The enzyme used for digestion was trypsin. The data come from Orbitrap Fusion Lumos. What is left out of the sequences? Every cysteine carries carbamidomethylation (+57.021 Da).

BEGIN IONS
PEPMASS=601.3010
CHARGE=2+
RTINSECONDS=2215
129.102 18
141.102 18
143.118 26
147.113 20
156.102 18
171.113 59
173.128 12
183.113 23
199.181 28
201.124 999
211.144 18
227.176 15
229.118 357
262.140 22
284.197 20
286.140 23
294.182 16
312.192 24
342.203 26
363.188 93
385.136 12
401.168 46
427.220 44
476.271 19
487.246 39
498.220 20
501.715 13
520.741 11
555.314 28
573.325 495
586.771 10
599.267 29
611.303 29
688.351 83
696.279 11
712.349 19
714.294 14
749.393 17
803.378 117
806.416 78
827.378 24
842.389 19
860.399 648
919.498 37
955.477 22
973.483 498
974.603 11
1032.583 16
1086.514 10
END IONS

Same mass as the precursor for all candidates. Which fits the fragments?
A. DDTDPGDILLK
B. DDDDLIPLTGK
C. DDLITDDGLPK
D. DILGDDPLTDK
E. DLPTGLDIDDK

Chosen: D (DILGDDPLTDK). Matched b and y ions: 1 for A, 1 for B, 1 for C, 12 for D and 7 for E.

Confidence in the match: very high, 99%
Ions assigned: 147.113 -> y1 | 262.140 -> y2 | 363.188 -> y3 | 476.271 -> y4 | 573.325 -> y5 | 688.351 -> y6 | 803.378 -> y7 | 860.399 -> y8 | 973.483 -> y9 | 487.246 -> y9²⁺ | 229.118 -> b2 | 342.203 -> b3 | 129.102 -> y1-H2O | 555.314 -> y5-H2O | 842.389 -> y8-H2O | 955.477 -> y9-H2O | 201.124 -> a2 | 199.181 -> int. IL-CO | 211.144 -> int. PL | 227.176 -> int. IL | 286.140 -> int. LGD | 294.182 -> int. PLT-H2O | 312.192 -> int. PLT | 385.136 -> int. GDDP | 401.168 -> int. LGDD | 427.220 -> int. DPLT
Probable co-eluting peptide: AVILGGSPFSVR/2 at m/z 601.85, with 171.113 -> b2 | 284.197 -> b3 | 749.393 -> y7 | 806.416 -> y8 | 919.498 -> y9 | 1032.583 -> y10